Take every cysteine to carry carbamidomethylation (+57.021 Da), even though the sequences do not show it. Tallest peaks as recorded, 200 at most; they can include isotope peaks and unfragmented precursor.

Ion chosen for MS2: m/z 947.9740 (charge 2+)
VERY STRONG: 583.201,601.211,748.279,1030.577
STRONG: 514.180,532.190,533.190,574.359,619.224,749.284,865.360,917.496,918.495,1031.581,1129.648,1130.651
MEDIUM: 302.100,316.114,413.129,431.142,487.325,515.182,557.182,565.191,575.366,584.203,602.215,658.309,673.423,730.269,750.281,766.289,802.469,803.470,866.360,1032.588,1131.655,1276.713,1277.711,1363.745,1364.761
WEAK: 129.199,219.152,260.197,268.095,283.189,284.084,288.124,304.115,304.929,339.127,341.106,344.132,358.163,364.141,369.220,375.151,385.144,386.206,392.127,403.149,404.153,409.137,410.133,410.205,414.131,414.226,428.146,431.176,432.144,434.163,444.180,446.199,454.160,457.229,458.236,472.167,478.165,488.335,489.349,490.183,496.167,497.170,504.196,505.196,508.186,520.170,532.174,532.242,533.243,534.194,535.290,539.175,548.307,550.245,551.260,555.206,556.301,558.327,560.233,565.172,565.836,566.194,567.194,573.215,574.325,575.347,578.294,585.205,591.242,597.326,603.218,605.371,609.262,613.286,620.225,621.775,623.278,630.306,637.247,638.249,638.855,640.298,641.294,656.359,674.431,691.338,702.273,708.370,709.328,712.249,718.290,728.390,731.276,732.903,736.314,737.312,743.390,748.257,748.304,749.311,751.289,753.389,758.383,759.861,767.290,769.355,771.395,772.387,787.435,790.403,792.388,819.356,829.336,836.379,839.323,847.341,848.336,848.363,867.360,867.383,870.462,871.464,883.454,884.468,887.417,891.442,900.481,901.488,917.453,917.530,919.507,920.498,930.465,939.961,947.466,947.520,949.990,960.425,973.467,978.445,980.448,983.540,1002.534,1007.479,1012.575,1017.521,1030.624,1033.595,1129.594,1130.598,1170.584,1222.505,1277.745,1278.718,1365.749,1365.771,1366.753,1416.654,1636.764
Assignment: [Acetyl]-SGEDTSFVIDEVSNIIK - 99%
Modifications: acetylation on the N-terminus; Monoisotopic mass: 1893.9208 Da; Mass error: +6.7 ppm; Matched intensity: 66%; Cleavages seen: 13 of 16; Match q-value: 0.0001; Observed mass: 1893.933 Da; Residues the ladder does not order: G2-E3, N14-I15, I16-K17
Assignments: 260.197 (y2) | 288.124 (a3) | 302.100 (internal GED) | 304.115 (internal DTS) | 316.114 (b3) | 358.163 (internal IDE) | 403.149 (a4) | 404.153 (a4 isotope) | 413.129 (b4-H2O) | 414.131 (b4-H2O isotope) | 431.142 (b4) | 431.176 (internal DEVS) | 432.144 (b4 isotope) | 457.229 (internal VIDE) | 487.325 (y4) | 504.196 (a5) | 514.180 (b5-H2O) | 515.182 (b5-H2O isotope) | 532.190 (b5) | 533.190 (b5 isotope) | 534.194 (b5 2nd isotope) | 574.359 (y5) | 575.366 (y5 isotope) | 601.211 (b6-H2O) | 602.215 (b6-H2O isotope) | 603.218 (b6-H2O 2nd isotope) | 619.224 (b6) | 620.225 (b6 isotope) | 638.855 (y11++) | 673.423 (y6) | 674.431 (y6 isotope) | 732.903 (y13++) | 748.279 (b7-H2O) | 749.284 (b7-H2O isotope) | 750.281 (b7-H2O 2nd isotope) | 751.289 (b7-H2O 3rd isotope) | 766.289 (b7) | 767.290 (b7 isotope) | 802.469 (y7) | 803.470 (y7 isotope) | 847.341 (b8-H2O) | 865.360 (b8) | 866.360 (b8 isotope) | 867.360 (b8 2nd isotope) | 883.454 (y16++) | 900.481 (y8-NH3) | 917.496 (y8) | 918.495 (y8 isotope) | 960.425 (b9-H2O) | 978.445 (b9) | 1012.575 (y9-H2O) | 1030.577 (y9) | 1031.581 (y9 isotope) | 1032.588 (y9 2nd isotope) | 1033.595 (y9 3rd isotope) | 1129.648 (y10) | 1130.651 (y10 isotope) | 1131.655 (y10 2nd isotope) | 1222.505 (b11) | 1276.713 (y11) | 1277.711 (y11 isotope) | 1278.718 (y11 2nd isotope) | 1363.745 (y12)

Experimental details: In terms of species, the sample is from Adineta vaga. Recorded for this sample: material: whole animal soluble protein extract. Protease: trypsin. The mass spectrometer was timsTOF Pro.